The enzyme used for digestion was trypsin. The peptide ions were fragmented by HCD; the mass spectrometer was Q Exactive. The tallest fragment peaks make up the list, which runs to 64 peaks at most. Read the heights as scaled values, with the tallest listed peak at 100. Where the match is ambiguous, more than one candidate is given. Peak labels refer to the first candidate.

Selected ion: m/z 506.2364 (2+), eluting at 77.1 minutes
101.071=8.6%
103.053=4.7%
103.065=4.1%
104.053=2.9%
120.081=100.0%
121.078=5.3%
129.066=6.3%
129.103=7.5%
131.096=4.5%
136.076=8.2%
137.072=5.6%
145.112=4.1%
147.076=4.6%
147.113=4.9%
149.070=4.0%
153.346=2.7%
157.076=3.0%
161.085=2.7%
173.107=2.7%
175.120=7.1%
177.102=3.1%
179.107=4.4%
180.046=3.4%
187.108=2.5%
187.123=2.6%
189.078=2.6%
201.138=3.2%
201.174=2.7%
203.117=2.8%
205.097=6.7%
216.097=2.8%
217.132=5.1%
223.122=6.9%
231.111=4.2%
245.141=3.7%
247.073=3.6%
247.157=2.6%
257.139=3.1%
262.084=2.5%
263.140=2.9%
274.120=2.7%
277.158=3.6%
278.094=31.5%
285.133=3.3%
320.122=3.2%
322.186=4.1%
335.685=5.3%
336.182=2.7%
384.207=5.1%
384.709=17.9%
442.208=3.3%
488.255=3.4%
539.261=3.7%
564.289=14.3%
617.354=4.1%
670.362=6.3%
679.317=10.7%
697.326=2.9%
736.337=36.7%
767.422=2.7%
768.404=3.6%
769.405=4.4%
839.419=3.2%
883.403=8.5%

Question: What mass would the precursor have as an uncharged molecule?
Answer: Applying (m/z − 1.00728) × 2 yields 1010.458 Da.

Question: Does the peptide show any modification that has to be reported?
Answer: The answer is no.

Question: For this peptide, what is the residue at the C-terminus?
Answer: The residue is arginine (R).

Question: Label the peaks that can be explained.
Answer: 175.120 y(1) +R, 322.186 y(2) +F, 564.289 y(4) +NQ, 679.317 y(5) +D, 736.337 y(6) +G, 883.403 y(7) +F, 442.208 y(7)++, 129.066 b(2) +GA, 101.071 a(2), 177.102 int(FG-CO), 205.097 int(FG), 320.122 int(FGD), 120.081 immonium F

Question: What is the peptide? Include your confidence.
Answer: GAFGDNQFR [high]

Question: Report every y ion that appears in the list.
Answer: y1, y2, y4, y5, y6 and y7.

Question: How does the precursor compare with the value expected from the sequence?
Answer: Since the calculated m/z is 506.2358, the error works out to +1.2 ppm.

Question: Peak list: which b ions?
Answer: b2.